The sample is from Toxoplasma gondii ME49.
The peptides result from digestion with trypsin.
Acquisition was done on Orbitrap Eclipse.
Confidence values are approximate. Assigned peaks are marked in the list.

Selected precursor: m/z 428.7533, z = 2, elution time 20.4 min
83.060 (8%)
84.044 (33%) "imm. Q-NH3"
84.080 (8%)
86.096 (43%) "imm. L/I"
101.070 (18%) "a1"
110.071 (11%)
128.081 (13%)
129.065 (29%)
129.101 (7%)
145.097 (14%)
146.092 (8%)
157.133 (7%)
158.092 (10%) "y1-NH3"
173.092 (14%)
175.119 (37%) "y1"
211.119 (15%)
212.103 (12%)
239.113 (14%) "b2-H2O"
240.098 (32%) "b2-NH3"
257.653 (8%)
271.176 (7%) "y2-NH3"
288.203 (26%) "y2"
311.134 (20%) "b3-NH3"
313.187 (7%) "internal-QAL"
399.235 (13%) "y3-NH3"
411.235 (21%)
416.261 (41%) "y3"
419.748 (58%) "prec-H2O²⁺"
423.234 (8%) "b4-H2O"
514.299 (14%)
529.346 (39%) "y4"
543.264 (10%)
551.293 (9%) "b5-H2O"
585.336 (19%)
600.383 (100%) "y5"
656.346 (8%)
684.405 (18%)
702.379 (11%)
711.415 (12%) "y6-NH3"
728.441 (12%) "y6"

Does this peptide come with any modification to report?
None to report.

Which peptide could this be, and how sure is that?
QQALQIR
Posterior probability: 0.99

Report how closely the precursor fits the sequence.
By calculation the m/z is 428.7536, which means an error of -0.7 ppm.

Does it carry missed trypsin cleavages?
Missed cleavages: none.